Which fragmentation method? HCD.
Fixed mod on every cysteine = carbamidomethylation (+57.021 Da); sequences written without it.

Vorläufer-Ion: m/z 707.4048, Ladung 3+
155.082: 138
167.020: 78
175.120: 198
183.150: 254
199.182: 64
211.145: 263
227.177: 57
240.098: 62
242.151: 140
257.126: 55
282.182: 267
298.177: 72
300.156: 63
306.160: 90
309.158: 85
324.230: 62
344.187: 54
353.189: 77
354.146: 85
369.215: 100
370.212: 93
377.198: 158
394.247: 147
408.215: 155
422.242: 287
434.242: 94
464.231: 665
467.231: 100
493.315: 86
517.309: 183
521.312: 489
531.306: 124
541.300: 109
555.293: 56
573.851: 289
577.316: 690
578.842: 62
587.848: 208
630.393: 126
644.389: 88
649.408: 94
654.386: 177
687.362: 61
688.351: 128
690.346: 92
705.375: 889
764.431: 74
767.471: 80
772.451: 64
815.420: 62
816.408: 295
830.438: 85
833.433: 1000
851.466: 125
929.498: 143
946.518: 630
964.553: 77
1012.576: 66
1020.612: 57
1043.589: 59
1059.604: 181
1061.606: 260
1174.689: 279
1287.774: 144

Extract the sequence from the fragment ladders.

With a charge of 3+, the precursor at m/z 707.4048 amounts to 2119.193 Da as a neutral molecule.

Reading the y ions from the C-terminus, with water plus a proton (19.018) as the start:
y1 175.120: +156.102 = R
y2 306.160: +131.040 = M
y3 377.198: +71.038 = A
y4 464.231: +87.033 = S
y5 577.316: +113.085 = L/I
y6 705.375: +128.059 = Q
y7 833.433: +128.058 = Q
y8 946.518: +113.085 = L/I
y9 1059.604: +113.086 = L/I
The last y ion falls 1060.60 short of MH+, which corresponds to an unread stretch

In the b series, reading runs from the N-terminus and begins at a proton (1.007):
b2 155.082: +154.075 = perhaps G + P (order unknown)
b4 309.158: +154.076 = perhaps G + P (order unknown)
b5 422.242: +113.084 = L/I
b6 521.312: +99.070 = V
b7 649.408: +128.096 = K
b8 764.431: +115.023 = D
b9 851.466: +87.035 = S
b11 1061.606: +210.140 = perhaps L/I + P (order unknown)
b12 1174.689: +113.083 = L/I
b13 1287.774: +113.085 = L/I

Reading, N- to C-terminus: [154.075][154.076]LVKDS[210.140]LLQQLSAMR (unresolved stretches are given as masses). L stands for leucine or isoleucine, which have the same mass.

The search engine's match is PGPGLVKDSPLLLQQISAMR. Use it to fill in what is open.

Gap 154.075 -> PG (154.074)
Gap 154.076 -> PG (154.074)
Gap 210.140 -> PL (210.137)
Its calculated mass is 2119.182 Da, and the precursor gives 2119.193.

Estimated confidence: high
Identified fragments: 155.082 = b2, 175.120 = y1, 183.150 = int(PL-CO), 199.182 = int(LL-CO), 211.145 = int(PL), 227.177 = int(LL), 242.151 = int(LQ), 257.126 = int(QQ), 298.177 = int(SPL), 306.160 = y2, 309.158 = b4, 324.230 = int(PLL), 344.187 = y6-H2O²⁺, 353.189 = y6²⁺, 370.212 = int(LQQ), 377.198 = y3, 394.247 = a5, 408.215 = y7-H2O²⁺, 422.242 = b5, 464.231 = y4, 493.315 = a6, 521.312 = b6, 531.306 = b11²⁺, 577.316 = y5, 578.842 = b12-H2O²⁺, 587.848 = b12²⁺, 644.389 = b13²⁺, 649.408 = b7, 687.362 = y6-H2O, 688.351 = y6-NH3, 705.375 = y6, 764.431 = b8, 772.451 = b15²⁺, 815.420 = y7-H2O, 816.408 = y7-NH3, 833.433 = y7, 851.466 = b9, 929.498 = y8-NH3, 946.518 = y8, 1043.589 = b11-H2O, 1059.604 = y9, 1061.606 = b11, 1174.689 = b12, 1287.774 = b13